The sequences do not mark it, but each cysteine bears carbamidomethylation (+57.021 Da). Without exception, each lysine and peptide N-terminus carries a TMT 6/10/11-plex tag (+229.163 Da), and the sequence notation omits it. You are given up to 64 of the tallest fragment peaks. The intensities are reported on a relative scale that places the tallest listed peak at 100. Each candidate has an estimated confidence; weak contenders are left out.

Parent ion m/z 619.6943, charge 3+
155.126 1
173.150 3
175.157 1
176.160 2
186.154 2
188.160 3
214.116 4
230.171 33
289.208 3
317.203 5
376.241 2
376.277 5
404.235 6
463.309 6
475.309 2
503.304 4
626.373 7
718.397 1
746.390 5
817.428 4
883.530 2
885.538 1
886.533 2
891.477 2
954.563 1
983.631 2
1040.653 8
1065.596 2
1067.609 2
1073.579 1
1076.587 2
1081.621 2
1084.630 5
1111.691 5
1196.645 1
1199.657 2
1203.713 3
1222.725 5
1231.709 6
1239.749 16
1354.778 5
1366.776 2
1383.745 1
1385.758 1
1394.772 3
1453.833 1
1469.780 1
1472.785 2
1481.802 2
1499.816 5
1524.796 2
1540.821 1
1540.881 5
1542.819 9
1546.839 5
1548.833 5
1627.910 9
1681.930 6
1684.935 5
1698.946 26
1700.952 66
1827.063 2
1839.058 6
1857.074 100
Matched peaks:
1857.07: p+
230.17: intact tag
1239.75: y7+
1040.65: y5+
626.37: y3+
463.31: y2+
1231.71: b8+
404.24: b2+
317.20: b1+
746.39: b5+
1540.88: y10+
376.28: y1+
1222.73: y7-NH3+
1111.69: y6+
1354.78: y8+
503.30: b3+
817.43: b6+
1203.71: a8+
289.21: a1+
1394.77: b9+
475.31: a3+
376.24: a2+
983.63: y4+
1366.78: a9+
1481.80: b10+
1453.83: y9+
718.40: a5+
Candidate: SSVDQAGKYSK
How sure: near certain
Close rivals: none
Formula: C73[13C]12H140N17[15N]3O25; Explained intensity: 56%; Bonds covered: 10 of 10; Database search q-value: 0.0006; Source protein: U3 small nucleolar ribonucleoprotein protein MPP10 (MPHOSPH10, O00566); Organism: Homo sapiens; Precursor neutral mass: 1856.061 Da; Order not shown by the fragments: none

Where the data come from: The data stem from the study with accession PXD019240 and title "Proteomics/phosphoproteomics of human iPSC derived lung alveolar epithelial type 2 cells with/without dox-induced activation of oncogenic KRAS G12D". The biological material was derived from Homo sapiens. Sample details: strain: iPSC line with NKX2-1 GFP and SFTPC tdTomato reporters; material: iPSC-derived alveolar epithelial type 2 cells; genotype: doxycycline-inducible KRAS G12D in AAVS1; extract: whole proteome; tmt mix: doxycycline vs vehicle. The enzyme used for digestion was trypsin. Data were collected on Q Exactive HF-X. Peaks come from MaxQuant's processed lists, in which most multiply charged fragments are given as 1+.